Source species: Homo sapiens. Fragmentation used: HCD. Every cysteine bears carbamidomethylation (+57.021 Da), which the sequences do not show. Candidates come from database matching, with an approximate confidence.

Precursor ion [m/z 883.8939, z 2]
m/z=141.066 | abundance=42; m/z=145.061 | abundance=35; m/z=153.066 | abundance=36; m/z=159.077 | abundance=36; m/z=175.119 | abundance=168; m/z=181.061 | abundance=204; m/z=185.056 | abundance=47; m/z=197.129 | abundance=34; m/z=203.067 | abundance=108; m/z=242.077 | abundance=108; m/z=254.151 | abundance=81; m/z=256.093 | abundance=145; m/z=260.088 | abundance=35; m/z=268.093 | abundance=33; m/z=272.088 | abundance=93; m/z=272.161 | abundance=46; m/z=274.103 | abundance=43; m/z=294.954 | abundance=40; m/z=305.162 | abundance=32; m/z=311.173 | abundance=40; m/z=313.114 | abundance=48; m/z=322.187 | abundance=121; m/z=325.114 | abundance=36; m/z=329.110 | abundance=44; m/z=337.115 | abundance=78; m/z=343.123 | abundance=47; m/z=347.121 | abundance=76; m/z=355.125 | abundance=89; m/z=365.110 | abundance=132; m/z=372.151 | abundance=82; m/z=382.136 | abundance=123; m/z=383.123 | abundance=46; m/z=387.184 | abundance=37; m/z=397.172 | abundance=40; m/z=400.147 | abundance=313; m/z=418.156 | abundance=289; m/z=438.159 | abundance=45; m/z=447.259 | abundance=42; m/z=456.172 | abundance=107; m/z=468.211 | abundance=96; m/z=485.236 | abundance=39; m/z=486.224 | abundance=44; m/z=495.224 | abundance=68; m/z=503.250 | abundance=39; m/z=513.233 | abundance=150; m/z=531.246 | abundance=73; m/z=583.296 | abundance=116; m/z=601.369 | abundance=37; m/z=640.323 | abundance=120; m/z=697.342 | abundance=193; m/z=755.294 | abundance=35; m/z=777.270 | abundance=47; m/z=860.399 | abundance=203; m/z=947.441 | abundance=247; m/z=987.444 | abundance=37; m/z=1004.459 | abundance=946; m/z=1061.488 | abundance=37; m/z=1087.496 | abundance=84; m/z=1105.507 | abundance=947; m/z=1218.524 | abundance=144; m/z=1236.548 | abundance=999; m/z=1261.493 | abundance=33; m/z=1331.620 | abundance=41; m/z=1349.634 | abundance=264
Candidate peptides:
* GSDSAIMTGSYNNFFR: 0.99
Mods: none | Monoisotopic mass: 1765.7730 Da | Explained intensity: 74% | Measured neutral mass: 1765.773 Da | Residues whose order the peaks leave open: G1-S2, N13-F14
Annotated peaks: 175.119 y1, 322.187 y2, 583.296 y4, 697.342 y5, 860.399 y6, 947.441 y7, 1004.459 y8, 1105.507 y9, 1236.548 y10, 1349.634 y11, 145.061 b2, 260.088 b3, 347.121 b4, 418.156 b5, 531.246 b6, 305.162 y2-NH3, 1087.496 y9-H2O, 1331.620 y11-H2O, 242.077 b3-H2O, 329.110 b4-H2O, 400.147 b5-H2O, 513.233 b6-H2O, 503.250 a6, 141.066 int(SA-H2O), 159.077 int(SA), 185.056 int(SD-H2O), 203.067 int(SD), 254.151 int(SAI-H2O), 256.093 int(DSA-H2O), 272.161 int(SAI), 274.103 int(DSA)